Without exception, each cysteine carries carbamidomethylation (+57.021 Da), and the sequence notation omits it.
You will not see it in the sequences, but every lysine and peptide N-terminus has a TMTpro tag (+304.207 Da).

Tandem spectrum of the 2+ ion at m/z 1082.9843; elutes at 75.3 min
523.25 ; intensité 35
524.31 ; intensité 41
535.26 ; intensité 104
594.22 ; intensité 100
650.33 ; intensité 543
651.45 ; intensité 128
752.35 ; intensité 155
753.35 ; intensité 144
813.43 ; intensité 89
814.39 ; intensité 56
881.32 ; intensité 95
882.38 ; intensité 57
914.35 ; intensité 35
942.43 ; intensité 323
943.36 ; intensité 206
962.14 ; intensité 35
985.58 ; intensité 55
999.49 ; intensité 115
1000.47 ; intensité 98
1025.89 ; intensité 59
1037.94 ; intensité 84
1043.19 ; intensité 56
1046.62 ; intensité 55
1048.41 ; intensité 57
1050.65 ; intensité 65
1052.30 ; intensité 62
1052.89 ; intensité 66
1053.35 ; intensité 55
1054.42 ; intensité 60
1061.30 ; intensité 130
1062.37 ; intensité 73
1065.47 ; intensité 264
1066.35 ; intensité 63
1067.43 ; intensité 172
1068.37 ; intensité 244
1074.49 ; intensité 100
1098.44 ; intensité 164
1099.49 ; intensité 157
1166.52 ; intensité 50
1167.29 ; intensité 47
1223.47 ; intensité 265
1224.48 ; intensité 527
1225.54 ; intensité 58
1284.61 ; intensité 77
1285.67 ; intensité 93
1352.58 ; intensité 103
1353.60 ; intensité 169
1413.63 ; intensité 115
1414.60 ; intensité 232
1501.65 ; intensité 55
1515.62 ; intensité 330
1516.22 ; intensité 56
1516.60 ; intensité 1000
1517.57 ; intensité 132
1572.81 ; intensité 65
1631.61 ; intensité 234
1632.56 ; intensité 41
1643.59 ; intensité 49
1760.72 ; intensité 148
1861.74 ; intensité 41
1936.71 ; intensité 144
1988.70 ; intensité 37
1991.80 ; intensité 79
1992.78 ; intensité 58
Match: TEDYEGVWESAAGCMR
Match confidence: 0.99
PTMs: only the fixed ones | Calculated mass: 2163.9526 Da | Precursor mass error: +0.7 ppm | Intensity explained: 39% | Backbone bonds with an ion: 10 of 15 | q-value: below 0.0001 | Organism: Streptomyces formicae | Residues whose order the peaks leave open: T1-E2, S10-A11, G13-R16
Annotation:
523.25 ; intensité 35 "y4+"
524.31 ; intensité 41 "?"
535.26 ; intensité 104 "b2+"
594.22 ; intensité 100 "y5+"
650.33 ; intensité 543 "b3+"
651.45 ; intensité 128 "b3+ isotope"
752.35 ; intensité 155 "y7+"
753.35 ; intensité 144 "?"
813.43 ; intensité 89 "b4+"
814.39 ; intensité 56 "b4+ isotope"
881.32 ; intensité 95 "y8+"
882.38 ; intensité 57 "y8+ isotope"
914.35 ; intensité 35 "a5+"
942.43 ; intensité 323 "b5+"
943.36 ; intensité 206 "b5+ isotope"
962.14 ; intensité 35 "?"
985.58 ; intensité 55 "?"
999.49 ; intensité 115 "b6+"
1000.47 ; intensité 98 "?"
1025.89 ; intensité 59 "?"
1037.94 ; intensité 84 "?"
1043.19 ; intensité 56 "?"
1046.62 ; intensité 55 "?"
1048.41 ; intensité 57 "?"
1050.65 ; intensité 65 "?"
1052.30 ; intensité 62 "?"
1052.89 ; intensité 66 "?"
1053.35 ; intensité 55 "?"
1054.42 ; intensité 60 "?"
1061.30 ; intensité 130 "?"
1062.37 ; intensité 73 "?"
1065.47 ; intensité 264 "?"
1066.35 ; intensité 63 "?"
1067.43 ; intensité 172 "y9+"
1068.37 ; intensité 244 "?"
1074.49 ; intensité 100 "?"
1098.44 ; intensité 164 "b7+"
1099.49 ; intensité 157 "?"
1166.52 ; intensité 50 "y10+"
1167.29 ; intensité 47 "?"
1223.47 ; intensité 265 "y11+"
1224.48 ; intensité 527 "?"
1225.54 ; intensité 58 "?"
1284.61 ; intensité 77 "b8+"
1285.67 ; intensité 93 "?"
1352.58 ; intensité 103 "y12+"
1353.60 ; intensité 169 "?"
1413.63 ; intensité 115 "b9+"
1414.60 ; intensité 232 "?"
1501.65 ; intensité 55 "?"
1515.62 ; intensité 330 "y13+"
1516.22 ; intensité 56 "?"
1516.60 ; intensité 1000 "?"
1517.57 ; intensité 132 "?"
1572.81 ; intensité 65 "?"
1631.61 ; intensité 234 "?"
1632.56 ; intensité 41 "?"
1643.59 ; intensité 49 "?"
1760.72 ; intensité 148 "?"
1861.74 ; intensité 41 "?"
1936.71 ; intensité 144 "?"
1988.70 ; intensité 37 "?"
1991.80 ; intensité 79 "?"
1992.78 ; intensité 58 "?"

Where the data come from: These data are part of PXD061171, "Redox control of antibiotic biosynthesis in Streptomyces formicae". Species sampled: Streptomyces formicae. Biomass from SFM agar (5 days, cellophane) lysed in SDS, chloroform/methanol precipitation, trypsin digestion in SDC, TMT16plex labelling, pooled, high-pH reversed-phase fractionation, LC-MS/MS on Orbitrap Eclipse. Conditions of this sample: material: whole-cell biomass; medium: SFM agar; time: 5 days growth. Proteolytic enzyme: trypsin. Instrument and fragmentation method: Orbitrap Eclipse, CID. Fragment masses are of low resolution, good to about 0.5 m/z.